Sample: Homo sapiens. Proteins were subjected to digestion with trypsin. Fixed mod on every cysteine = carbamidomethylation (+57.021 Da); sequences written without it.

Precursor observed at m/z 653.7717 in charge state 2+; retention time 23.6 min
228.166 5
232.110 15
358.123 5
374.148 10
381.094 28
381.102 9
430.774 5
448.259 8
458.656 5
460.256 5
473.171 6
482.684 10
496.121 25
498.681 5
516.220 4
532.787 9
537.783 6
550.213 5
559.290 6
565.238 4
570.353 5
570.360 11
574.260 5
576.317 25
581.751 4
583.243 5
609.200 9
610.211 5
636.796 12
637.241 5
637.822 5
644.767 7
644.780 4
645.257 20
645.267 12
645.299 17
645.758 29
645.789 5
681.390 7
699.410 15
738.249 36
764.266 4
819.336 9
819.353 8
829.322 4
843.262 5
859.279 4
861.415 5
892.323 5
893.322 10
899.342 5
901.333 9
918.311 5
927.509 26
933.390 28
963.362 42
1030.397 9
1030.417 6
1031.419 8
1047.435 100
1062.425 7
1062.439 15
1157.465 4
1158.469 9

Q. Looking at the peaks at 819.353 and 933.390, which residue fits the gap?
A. Spacing 114.037 -> asparagine (N), residue mass 114.043.

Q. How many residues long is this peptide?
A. Number of residues: 10.

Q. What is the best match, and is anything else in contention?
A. CVNNY[Phospho]QGMLK, probability 99%

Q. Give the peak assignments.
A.
- 1047.435: y8
- 645.758: prec-NH3²⁺ iso1
- 933.390: y7
- 576.317: y5
- 645.257: prec-NH3²⁺
- 232.110: a2
- 374.148: b3
- 1030.397: y8-NH3
- 448.259: y4
- 819.353: y6
- 644.767: prec-H2O²⁺
- 559.290: y5-NH3
- 565.238: y9-NH3²⁺
- 859.279: b6